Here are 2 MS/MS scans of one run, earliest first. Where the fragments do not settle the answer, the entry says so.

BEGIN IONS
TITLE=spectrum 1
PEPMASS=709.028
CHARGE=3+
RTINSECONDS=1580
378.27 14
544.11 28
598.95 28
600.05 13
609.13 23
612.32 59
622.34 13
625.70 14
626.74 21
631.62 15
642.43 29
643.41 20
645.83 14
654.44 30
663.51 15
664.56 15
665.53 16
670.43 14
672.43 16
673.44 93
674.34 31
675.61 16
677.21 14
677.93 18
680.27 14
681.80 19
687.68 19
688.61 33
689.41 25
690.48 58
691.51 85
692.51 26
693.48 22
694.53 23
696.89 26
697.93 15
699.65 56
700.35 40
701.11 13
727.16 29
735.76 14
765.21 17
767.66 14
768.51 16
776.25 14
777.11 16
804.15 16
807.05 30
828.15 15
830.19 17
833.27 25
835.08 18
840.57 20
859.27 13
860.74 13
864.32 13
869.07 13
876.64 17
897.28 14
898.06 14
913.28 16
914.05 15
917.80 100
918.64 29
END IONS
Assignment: unidentified

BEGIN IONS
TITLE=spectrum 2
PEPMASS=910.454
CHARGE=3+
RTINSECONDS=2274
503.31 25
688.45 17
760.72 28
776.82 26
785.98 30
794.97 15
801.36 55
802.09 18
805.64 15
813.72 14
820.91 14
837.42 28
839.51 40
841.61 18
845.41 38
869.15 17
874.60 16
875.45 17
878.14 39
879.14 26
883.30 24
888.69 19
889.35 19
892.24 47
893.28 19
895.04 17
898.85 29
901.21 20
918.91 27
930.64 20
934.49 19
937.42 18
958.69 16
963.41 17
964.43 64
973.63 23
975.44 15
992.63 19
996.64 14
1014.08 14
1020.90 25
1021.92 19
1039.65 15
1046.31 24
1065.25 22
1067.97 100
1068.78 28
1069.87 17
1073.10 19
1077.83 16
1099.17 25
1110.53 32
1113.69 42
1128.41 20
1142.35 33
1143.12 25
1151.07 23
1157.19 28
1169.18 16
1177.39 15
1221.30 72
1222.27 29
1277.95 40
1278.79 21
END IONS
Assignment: no peptide assigned

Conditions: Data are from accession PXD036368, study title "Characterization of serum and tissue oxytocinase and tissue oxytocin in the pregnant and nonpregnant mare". The biological source of the sample is Equus caballus. enzyme=trypsin. Mass spectrometer: Orbitrap Fusion. Fragment m/z values are accurate only to about 0.5.